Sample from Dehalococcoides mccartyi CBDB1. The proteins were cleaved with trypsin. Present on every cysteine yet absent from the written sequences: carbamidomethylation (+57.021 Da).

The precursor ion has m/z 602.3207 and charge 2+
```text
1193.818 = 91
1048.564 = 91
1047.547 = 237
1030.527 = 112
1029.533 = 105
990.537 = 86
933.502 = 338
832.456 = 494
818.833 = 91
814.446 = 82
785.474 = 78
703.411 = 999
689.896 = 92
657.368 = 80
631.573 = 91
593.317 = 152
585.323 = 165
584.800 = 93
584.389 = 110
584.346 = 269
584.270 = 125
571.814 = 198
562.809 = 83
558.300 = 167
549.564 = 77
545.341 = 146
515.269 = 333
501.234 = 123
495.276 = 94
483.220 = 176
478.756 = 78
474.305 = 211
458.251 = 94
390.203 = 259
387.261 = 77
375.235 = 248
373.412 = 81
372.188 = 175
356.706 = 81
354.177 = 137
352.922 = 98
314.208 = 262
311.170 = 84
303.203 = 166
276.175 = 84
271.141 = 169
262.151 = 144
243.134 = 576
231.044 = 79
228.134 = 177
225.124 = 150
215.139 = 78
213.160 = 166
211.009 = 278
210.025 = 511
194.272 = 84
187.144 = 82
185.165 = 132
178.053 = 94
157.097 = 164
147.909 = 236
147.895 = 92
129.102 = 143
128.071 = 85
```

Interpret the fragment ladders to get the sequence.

In neutral form, the 2+ precursor at m/z 602.3207 has a mass of 1202.627 Da.

y series, C-terminal residue first, counted from water plus a proton (19.018):
y2 262.151: +243.133 = perhaps D + K, or R + S (order unknown)
y3 375.235: +113.084 = L/I
y4 474.305: +99.070 = V
y5 545.341: +71.036 = A
y7 703.411: +158.070 = perhaps A + S, or G + T (order unknown)
y8 832.456: +129.045 = E
y9 933.502: +101.046 = T
y10 1047.547: +114.045 = N
MH+ minus the last y ion: 156.09 = perhaps R, or G + V (order unknown)

b series, read from the N-terminus, beginning at a proton (1.007):
b 157.097: +156.090 = perhaps R, or G + V (order unknown)
b 271.141: +114.044 = N
b 372.188: +101.047 = T
b 501.234: +129.046 = E

Sequence with mass gaps: [gap 156.090]NTE[gap 158.070]AVL[gap 243.133]. Each L may be isoleucine.

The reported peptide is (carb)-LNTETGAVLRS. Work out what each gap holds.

(carb)-L accounts for the 156.090 gap (calc. 156.090).
TG accounts for the 158.070 gap (calc. 158.069).
RS accounts for the 243.133 gap (calc. 243.133).
Peptide mass: 1202.626 Da (calculated).

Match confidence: probable, 90%
Peak annotations: 129.102 is a1, 157.097 is b1, 185.165 is int. VL-CO, 213.160 is int. VL, 228.134 is int. GAV, 262.151 is y2, 271.141 is b2, 354.177 is b3-H2O, 372.188 is b3, 375.235 is y3, 458.251 is y9-H2O 2+, 474.305 is y4, 483.220 is b4-H2O, 501.234 is b4, 515.269 is y10-H2O 2+, 545.341 is y5, 584.270 is b5-H2O, 593.317 is precursor-H2O 2+, 703.411 is y7, 814.446 is y8-H2O, 832.456 is y8, 933.502 is y9, 1029.533 is y10-H2O, 1030.527 is y10-NH3, 1047.547 is y10